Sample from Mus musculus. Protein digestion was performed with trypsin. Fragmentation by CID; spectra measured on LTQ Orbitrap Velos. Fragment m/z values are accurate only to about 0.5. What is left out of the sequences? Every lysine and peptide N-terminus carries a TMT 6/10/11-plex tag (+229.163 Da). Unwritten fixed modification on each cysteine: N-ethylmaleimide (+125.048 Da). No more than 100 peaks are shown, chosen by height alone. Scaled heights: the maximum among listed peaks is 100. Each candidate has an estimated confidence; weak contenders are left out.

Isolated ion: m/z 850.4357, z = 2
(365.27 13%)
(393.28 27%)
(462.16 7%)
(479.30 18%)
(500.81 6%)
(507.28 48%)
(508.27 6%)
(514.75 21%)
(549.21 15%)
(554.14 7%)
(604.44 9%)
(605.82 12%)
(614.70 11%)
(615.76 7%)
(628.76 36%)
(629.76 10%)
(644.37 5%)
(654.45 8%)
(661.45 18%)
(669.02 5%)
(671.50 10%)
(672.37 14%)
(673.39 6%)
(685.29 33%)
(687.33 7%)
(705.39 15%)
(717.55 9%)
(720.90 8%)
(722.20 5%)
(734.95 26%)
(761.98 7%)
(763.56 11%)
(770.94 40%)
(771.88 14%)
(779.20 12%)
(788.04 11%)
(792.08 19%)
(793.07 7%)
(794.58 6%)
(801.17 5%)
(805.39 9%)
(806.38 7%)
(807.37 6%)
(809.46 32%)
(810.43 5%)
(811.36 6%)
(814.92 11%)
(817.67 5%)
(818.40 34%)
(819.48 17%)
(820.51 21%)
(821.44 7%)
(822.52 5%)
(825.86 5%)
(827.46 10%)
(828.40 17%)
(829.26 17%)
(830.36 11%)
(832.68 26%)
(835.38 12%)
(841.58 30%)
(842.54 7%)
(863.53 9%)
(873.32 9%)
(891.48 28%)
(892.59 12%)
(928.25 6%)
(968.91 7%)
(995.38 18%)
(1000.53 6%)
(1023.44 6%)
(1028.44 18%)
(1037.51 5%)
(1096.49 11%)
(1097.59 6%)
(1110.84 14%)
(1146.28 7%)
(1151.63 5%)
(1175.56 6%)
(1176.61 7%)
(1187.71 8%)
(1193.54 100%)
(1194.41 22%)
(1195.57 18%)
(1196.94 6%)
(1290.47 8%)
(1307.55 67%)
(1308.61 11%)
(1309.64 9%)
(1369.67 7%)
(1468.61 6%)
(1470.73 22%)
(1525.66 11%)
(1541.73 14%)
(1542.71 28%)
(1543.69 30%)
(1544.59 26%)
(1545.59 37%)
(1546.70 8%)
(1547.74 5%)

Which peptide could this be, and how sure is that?
YNPTWHCIVGR
Est. probability: 99%
Next best: none

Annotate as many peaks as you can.
672.37: y5, 809.46: y6, 995.38: y7, 1096.49: y8, 1193.54: y9, 1307.55: y10, 654.45: y10++, 393.28: b1, 507.28: b2, 604.44: b3, 705.39: b4, 891.48: b5, 1028.44: b6, 514.75: b6++, 628.76: b7++, 1369.67: b8, 685.29: b8++, 1468.61: b9, 734.95: b9++, 1525.66: b10, 763.56: b10++, 1175.56: y9-H2O, 1176.61: y9-NH3, 687.33: b4-H2O, 365.27: a1, 479.30: a2, 1000.53: a6, 841.58: precursor-H2O++, 508.27: b2 M+1, 673.39: y5 M+1, 810.43: y6 M+1, 892.59: b5 M+1, 1097.59: y8 M+1, 1194.41: y9 M+1, 1308.61: y10 M+1

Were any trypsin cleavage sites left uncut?
There are none.

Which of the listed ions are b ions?
b1, b2, b3, b4, b5, b6, b7, b8, b9 and b10.

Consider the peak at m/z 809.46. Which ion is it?
The peak at m/z 809.46 is y6: the last 6 residues (HCIVGR), charge 1+.